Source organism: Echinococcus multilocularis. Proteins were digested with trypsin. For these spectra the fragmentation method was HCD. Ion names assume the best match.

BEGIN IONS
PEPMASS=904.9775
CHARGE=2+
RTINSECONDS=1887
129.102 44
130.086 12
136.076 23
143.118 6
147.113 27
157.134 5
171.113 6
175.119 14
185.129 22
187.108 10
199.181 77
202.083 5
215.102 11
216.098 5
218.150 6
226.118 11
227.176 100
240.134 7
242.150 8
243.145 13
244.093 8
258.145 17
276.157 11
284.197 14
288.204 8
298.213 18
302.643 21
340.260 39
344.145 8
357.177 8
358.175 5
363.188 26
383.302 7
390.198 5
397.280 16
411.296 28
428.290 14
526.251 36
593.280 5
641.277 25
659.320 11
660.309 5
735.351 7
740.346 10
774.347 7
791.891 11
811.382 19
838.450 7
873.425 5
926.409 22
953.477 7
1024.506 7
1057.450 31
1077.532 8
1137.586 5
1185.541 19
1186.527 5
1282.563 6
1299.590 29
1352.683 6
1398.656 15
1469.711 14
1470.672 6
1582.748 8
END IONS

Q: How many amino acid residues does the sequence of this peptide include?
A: Number of residues: 16.

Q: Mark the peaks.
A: y1-H2O (129.10), y1-NH3 (130.09), Imm-Y (136.08), int AV-CO (143.12), y1 (147.11), int IA-CO (157.13), int AV (171.11), int IA (185.13), int VD-CO (187.11), a2 (199.18), int VD (215.10), b2 (227.18), int NK (243.15), y2-H2O (258.15), y2 (276.16), int IAV (284.20), int IIA (298.21), b3 (340.26), y3 (363.19), a4 (383.30), int IIAV (397.28), b4 (411.30), y4 (526.25), y10++ (593.28), y5 (641.28), y13++ (735.35), y6 (740.35), y14++ (791.89), y7 (811.38), y8 (926.41), y9 (1057.45), y10 (1185.54), y11-NH3 (1282.56), y11 (1299.59), y12 (1398.66)

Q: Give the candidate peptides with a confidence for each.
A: LIIAVNKMDAVDYSEK 0.99

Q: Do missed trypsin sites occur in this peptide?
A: Missed after K7; count 1.